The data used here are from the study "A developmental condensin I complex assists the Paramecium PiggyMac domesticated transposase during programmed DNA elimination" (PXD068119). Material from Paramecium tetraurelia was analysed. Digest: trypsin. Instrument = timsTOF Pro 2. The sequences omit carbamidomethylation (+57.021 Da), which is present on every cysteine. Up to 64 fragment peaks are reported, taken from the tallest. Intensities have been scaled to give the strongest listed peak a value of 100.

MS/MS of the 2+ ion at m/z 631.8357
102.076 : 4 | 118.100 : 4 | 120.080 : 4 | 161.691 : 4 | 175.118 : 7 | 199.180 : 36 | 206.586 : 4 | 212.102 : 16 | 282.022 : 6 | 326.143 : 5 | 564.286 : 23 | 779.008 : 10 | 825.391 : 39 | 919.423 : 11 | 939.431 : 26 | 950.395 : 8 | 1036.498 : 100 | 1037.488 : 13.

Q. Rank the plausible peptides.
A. LIPNNFFNQR
Chance of being right: 99%

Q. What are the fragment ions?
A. y8 at 1036.498 | y6 at 825.391 | a2 at 199.180 | y7 at 939.431 | y4 at 564.286 | int. PN at 212.102 | y1 at 175.118 | int. PNN at 326.143 | Imm-F at 120.080

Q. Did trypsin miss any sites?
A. No.

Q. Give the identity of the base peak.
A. m/z 1036.498 is identified as y8, representing the last 8 residues (PNNFFNQR), charge 1+.

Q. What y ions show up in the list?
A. y1, y4, y6, y7 and y8.

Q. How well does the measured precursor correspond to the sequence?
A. With a calculated m/z of 631.8357, the error comes to +0.1 ppm.